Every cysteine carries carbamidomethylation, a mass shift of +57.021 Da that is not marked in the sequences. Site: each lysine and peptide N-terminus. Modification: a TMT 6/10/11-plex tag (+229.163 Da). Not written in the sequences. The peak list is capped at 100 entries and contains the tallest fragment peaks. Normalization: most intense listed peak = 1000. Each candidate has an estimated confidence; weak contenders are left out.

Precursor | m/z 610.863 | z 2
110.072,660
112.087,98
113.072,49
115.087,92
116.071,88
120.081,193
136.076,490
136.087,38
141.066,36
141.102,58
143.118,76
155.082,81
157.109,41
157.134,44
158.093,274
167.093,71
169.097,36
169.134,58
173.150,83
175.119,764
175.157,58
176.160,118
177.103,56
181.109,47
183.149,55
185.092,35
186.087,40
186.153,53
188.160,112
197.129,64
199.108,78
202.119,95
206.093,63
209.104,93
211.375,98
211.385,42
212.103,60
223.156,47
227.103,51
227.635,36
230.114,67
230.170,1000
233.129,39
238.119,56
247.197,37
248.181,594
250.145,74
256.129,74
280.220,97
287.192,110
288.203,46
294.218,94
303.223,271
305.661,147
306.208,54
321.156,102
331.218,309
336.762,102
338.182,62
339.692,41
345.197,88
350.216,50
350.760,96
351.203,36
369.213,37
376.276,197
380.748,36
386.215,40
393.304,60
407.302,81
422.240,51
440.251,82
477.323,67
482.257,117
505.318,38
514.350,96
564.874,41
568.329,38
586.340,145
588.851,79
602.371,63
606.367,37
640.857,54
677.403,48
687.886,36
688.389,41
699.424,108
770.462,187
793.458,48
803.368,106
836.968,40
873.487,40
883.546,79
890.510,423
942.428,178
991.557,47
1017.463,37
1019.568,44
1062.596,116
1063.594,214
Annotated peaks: whole tag 230.170, y1 175.119, imm(Y) 136.076, y8 890.510, b1 331.218, y1-NH3 158.093, a1 303.223, b6 770.462, b4 586.340, b5 699.424, y2-NH3 321.156, imm(R-NH3) 112.087, internal-PGTIA 440.251, b7 883.546, internal-PGT 256.129, y2 338.182, internal-PGT-H2O 238.119, y7 793.458, y1-H2O 157.109, y8-NH3 873.487, b4-H2O 568.329, internal-PGTI 369.213
First choice: TPGTIALYR, probability 0.99
Mods: only the fixed ones
Calculated mass: 1219.7128 Da
Intensity explained: 41%
Bond coverage: 7 of 8
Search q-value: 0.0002
Species: Synechococcus elongatus

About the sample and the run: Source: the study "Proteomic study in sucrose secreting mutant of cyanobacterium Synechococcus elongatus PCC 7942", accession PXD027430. The sample originates from Synechococcus elongatus PCC 7942 = FACHB-805. Experimental condition: strain: PCC 7942. Enzymatic digestion was performed using trypsin. Instrument for these spectra: Q Exactive HF.